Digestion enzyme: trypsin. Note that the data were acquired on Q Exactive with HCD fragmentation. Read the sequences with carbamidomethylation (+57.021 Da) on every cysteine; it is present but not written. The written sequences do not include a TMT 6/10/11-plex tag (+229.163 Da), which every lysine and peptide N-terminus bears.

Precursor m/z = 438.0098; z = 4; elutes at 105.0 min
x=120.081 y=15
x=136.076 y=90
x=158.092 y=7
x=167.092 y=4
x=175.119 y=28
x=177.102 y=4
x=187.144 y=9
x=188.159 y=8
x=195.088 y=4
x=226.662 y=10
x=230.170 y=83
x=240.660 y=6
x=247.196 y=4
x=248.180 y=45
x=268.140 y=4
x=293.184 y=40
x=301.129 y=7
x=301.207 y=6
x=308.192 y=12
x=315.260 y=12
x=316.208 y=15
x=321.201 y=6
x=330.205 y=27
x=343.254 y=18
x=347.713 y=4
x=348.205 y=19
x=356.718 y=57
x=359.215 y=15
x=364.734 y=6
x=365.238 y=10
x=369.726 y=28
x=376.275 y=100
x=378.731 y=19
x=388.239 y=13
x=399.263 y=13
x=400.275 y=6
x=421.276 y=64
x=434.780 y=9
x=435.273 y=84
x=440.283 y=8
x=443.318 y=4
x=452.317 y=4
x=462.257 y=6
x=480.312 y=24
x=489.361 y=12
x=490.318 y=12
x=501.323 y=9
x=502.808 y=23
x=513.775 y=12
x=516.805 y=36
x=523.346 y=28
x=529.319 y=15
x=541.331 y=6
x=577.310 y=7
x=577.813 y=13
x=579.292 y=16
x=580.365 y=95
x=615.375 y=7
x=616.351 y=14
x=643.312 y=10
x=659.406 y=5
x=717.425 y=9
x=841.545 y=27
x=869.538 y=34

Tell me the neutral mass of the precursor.
1748.010 Da. Working: subtract the proton mass 1.00728 from the m/z, then multiply by 4.

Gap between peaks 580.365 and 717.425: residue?
Subtraction gives 137.060, which matches the residue mass of histidine (H) (137.059).

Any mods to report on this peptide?
No, there is none to report.

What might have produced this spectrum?
RATTPLYHGFK (secure, 98%)

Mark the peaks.
immonium F: 120.081
immonium Y: 136.076
int HG-28: 167.092
int HG: 195.088
whole tag: 230.170
int YH: 301.129
b4-18^2: 321.201
b4^2: 330.205
y4^2: 359.215
b5-18^2: 369.726
y1: 376.275
b5^2: 378.731
b6^2: 435.273
b2-17: 440.283
b7^2: 516.805
y2: 523.346
b3-17: 541.331
y3: 580.365
b4: 659.406
y4: 717.425
a6: 841.545
b6: 869.538

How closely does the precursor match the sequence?
Theoretical m/z 438.0108; mass error -2.2 ppm.

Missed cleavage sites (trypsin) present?
Cleavage was missed after R1, for a total of 1.